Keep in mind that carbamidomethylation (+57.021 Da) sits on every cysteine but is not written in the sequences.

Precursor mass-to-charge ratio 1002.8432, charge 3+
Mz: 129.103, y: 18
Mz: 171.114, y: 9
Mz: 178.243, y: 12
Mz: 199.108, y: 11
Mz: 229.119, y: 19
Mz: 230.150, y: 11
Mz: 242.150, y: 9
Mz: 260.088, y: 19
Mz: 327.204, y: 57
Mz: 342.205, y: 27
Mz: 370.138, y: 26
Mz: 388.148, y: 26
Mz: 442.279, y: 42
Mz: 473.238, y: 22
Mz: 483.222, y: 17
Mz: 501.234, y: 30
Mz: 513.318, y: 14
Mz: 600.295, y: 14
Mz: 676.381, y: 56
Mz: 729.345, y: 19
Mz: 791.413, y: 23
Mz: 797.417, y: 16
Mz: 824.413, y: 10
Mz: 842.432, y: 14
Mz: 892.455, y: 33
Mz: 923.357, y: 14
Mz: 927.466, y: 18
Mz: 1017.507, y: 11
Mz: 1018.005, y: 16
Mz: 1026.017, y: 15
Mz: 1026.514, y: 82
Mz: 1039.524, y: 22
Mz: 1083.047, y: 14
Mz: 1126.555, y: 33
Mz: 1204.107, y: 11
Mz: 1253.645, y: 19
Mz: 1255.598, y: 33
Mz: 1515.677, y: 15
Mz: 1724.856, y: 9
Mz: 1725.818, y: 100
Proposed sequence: unknown

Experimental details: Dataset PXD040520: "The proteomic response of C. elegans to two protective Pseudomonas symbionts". The material is from Caenorhabditis elegans. enzyme=trypsin. Tandem mass spectra were obtained on Orbitrap Fusion Lumos by means of HCD fragmentation.